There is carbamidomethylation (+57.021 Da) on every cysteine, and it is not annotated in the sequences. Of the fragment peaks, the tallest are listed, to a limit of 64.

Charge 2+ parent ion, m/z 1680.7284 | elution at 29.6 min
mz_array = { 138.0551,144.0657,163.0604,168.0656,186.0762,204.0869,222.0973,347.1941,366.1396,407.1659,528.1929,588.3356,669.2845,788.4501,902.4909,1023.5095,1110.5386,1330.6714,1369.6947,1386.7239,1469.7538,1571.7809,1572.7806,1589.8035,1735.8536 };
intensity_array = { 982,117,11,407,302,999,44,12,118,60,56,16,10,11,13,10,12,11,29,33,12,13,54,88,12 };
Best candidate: QELN(HexNAc5Hex5Fuc1)NSLQLAEK with an M+2 precursor
Conf.: 90%
Formula: C134H224N22O76
Theoretical neutral mass: 3357.4340 Da
Bond coverage: 4 of 11
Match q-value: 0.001
Source protein: Clusterin (CLU, Q29482)
Residues: 325-336
Precursor neutral mass: 3359.442 Da (M+2 peak)
Stretches of unproven order: Q1-N4, S6-L7, Q8-L9, A10-K12
Marked peaks: 138.0551 = oxonium HexNAc fragment | 144.0657 = oxonium HexNAc fragment | 168.0656 = oxonium HexNAc-2H2O | 186.0762 = oxonium HexNAc-H2O | 204.0869 = oxonium HexNAc | 347.1941 = y3 | 366.1396 = oxonium HexHexNAc | 528.1929 = oxonium Hex2HexNAc | 588.3356 = y5 | 669.2845 = b6-NH3 | 788.4501 = y7 | 902.4909 = y8 | 1023.5095 = b9-NH3 | 1386.7239 = Y0 | 1589.8035 = Y1 | 1735.8536 = Y1+Fuc

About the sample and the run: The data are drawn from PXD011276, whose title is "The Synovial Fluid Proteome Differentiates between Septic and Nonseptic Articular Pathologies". The sample analysed here came from Equus caballus. Synovial fluid treated with hyaluronidase, low-abundance proteins enriched with ProteoMiner beads, on-bead trypsin digestion with RapiGest; nano-LC C18 2 h gradient, Q Exactive HF positive DDA top12 HCD; Progenesis QI label-free quantification. Conditions of this sample: material: synovial fluid; health: osteoarthritis; extract: ProteoMiner low-abundance protein enrichment, on-bead tryptic digest. The enzyme used for digestion was trypsin.